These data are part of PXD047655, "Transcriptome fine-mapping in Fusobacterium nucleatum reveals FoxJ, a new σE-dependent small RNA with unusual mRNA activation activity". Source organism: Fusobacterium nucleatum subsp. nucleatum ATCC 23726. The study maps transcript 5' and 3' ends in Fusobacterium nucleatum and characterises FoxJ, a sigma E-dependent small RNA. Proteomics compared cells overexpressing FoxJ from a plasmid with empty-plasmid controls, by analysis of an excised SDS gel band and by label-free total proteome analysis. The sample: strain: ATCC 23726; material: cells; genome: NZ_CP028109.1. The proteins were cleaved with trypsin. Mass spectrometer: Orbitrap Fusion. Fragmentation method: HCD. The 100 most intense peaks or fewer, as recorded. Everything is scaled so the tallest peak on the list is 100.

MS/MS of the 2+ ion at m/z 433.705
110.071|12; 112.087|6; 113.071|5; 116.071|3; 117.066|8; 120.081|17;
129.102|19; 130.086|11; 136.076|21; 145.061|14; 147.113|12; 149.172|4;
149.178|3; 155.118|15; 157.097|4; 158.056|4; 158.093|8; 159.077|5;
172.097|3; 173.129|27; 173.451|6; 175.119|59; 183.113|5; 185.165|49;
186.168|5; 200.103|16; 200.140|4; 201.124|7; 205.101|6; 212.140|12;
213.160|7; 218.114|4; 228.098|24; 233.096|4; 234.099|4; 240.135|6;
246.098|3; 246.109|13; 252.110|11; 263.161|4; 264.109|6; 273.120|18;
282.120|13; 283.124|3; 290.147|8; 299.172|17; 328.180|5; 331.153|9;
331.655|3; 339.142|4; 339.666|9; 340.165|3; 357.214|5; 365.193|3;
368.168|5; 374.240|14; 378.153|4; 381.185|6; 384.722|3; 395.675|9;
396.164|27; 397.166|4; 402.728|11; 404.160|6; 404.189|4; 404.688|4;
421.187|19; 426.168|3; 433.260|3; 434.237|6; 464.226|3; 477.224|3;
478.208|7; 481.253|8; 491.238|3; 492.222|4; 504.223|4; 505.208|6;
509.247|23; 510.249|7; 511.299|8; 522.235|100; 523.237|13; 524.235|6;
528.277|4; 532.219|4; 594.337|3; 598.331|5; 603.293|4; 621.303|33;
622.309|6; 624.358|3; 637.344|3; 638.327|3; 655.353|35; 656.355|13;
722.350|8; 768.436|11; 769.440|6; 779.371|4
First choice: SGTVTMDR
Confidence in the match: very high
Other possibilities: n/a
PTMs: none | Theoretical neutral mass: 865.3964 Da | Share of listed intensity explained: 36% | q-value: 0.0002 | Species: Fusobacterium nucleatum
Marked peaks: {"175.119": "y1", "290.147": "y2", "421.187": "y3", "522.235": "y4", "621.303": "y5", "722.350": "y6", "779.371": "y7", "145.061": "b2", "246.109": "b3", "158.093": "y1-NH3", "273.120": "y2-NH3", "404.160": "y3-NH3", "504.223": "y4-H2O", "505.208": "y4-NH3", "603.293": "y5-H2O", "381.185": "y7-H2O++", "228.098": "b3-H2O", "117.066": "a2", "218.114": "a3", "112.087": "immonium R-NH3", "523.237": "y4 iso1", "622.309": "y5 iso1"}
Apparently also in the isolation window: VLGSHNLK (2+, m/z 434.26): y1 147.113, b2 213.160, b4 357.214, y3 374.240, y4 511.299, y5 598.331, y6 655.353, y7 768.436